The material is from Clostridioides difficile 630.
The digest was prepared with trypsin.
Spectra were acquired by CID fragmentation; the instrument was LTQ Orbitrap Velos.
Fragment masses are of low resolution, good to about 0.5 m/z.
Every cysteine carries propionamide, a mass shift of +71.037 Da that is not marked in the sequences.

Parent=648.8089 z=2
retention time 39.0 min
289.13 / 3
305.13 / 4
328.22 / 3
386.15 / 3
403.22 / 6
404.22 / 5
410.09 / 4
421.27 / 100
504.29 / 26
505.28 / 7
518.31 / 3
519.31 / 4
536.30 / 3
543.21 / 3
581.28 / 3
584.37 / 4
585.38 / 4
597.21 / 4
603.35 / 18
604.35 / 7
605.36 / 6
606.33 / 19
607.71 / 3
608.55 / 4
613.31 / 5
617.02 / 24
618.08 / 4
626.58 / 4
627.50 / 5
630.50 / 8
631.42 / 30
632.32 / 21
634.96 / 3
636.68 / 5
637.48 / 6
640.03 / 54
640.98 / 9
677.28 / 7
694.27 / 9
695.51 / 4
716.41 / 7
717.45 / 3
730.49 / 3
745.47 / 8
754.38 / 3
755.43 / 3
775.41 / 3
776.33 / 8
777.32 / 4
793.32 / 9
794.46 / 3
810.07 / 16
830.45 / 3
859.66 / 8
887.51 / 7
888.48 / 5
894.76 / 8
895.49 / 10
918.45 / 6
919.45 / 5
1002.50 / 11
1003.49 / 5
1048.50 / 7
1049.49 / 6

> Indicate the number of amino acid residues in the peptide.
12 residues in total.

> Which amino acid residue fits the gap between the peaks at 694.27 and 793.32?
With a residue mass of 99.07, valine (V) matches the gap of 99.05.

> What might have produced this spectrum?
M[+15.9949]FDGNLVTNGGR
Chance of being right: 90%

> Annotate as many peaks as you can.
289.13 y3
403.22 y4
504.29 y5
603.35 y6
716.41 y7
830.45 y8
887.51 y9
1002.50 y10
410.09 b3
581.28 b5
694.27 b6
793.32 b7
386.15 y4-NH3
585.38 y6-H2O
677.28 b6-NH3
775.41 b7-H2O
776.33 b7-NH3
1048.50 b10-NH3
640.03 precursor-H2O++
505.28 y5 isotope
604.35 y6 isotope
717.45 y7 isotope
777.32 b7-NH3 isotope
794.46 b7 isotope
888.48 y9 isotope
1003.49 y10 isotope
1049.49 b10-NH3 isotope

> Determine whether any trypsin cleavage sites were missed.
Missed sites: 0.